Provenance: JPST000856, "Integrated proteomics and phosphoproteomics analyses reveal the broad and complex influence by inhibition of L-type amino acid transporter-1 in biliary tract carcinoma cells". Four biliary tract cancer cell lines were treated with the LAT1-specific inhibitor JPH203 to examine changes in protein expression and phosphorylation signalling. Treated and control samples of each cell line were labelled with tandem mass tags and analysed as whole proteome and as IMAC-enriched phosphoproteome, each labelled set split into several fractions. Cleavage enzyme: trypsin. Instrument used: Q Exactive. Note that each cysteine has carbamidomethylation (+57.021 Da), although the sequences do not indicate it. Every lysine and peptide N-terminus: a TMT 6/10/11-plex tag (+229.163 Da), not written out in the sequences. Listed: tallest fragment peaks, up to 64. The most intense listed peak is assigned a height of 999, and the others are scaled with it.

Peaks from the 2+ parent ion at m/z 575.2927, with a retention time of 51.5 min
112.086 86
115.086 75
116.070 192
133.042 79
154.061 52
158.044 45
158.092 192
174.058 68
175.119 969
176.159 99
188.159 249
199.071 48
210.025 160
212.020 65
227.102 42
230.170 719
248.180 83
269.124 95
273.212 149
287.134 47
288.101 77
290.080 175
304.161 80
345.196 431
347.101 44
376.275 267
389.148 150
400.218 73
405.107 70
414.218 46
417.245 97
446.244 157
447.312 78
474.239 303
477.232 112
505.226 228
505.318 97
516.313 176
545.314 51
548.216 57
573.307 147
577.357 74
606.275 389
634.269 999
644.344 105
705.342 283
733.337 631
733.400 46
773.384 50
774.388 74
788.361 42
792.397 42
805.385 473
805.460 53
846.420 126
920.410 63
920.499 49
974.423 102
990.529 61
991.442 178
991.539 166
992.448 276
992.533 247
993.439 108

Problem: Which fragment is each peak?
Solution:
y1 +R	175.119
y2 +E	304.161
y3 +I	417.245
y4 +V	516.313
y6 +CE	805.385
b1 +D	345.196
b2 +C	505.226
b3 +E	634.269
b4 +V	733.337
b5 +I	846.420
y1-NH3	158.092
y2-NH3	287.134
y3-NH3	400.218
y6-NH3	788.361
a2	477.232
a3	606.275
a4	705.342
int CE	290.080
int CEV	389.148
imm. R-NH3	112.086
imm. C(cam)	133.042
whole tag	230.170

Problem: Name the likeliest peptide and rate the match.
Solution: DCEVIER
Reliability: almost certain

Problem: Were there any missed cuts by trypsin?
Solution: The peptide contains none.